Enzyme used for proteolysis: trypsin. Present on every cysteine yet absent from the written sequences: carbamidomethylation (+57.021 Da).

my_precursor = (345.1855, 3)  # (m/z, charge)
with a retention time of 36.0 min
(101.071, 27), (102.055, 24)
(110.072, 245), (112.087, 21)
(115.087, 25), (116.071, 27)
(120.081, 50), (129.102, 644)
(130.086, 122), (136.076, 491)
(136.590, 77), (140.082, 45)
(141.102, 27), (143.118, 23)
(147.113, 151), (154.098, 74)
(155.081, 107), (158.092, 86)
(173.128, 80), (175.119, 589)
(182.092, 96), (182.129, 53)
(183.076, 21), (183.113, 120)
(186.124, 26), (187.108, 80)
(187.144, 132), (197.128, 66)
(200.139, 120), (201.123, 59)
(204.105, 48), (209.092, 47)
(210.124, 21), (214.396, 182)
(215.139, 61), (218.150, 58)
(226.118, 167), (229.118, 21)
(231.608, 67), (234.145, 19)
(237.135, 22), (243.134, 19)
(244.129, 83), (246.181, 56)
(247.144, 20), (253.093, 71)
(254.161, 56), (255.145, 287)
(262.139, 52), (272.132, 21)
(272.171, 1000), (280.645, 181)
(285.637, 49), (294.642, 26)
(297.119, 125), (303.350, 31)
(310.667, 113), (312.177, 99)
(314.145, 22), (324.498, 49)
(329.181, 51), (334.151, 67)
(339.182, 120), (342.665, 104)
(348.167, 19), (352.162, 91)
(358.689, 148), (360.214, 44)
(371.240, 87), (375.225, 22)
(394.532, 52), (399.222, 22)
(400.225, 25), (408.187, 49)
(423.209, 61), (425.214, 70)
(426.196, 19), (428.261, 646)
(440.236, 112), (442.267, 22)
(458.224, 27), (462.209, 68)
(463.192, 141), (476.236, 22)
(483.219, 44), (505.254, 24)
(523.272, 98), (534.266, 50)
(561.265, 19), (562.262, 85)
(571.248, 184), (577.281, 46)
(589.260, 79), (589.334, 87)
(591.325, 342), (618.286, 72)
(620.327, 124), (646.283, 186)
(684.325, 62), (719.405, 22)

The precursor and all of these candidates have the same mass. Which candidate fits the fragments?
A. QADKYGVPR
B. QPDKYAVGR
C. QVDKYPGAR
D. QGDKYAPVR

The peptide is QADKYGVPR (A). Count the b and y ions that match: 8 for A, 2 for B, 2 for C and 3 for D.

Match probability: 0.99
Peaks accounted for: 101.071 is a1; 112.087 is immonium R-NH3; 136.076 is immonium Y; 136.590 is y2 2+; 158.092 is y1-NH3; 175.119 is y1; 182.092 is b2-H2O; 183.076 is b2-NH3; 186.124 is y3 2+; 197.128 is internal VP; 244.129 is internal DK; 254.161 is y2-H2O; 255.145 is y2-NH3; 272.171 is y2; 294.642 is b5-H2O 2+; 297.119 is b3-H2O; 339.182 is precursor-H2O 3+; 360.214 is y6 2+; 371.240 is y3; 425.214 is b4-H2O; 426.196 is b4-NH3; 428.261 is y4; 589.260 is b5-NH3; 591.325 is y5; 646.283 is b6-NH3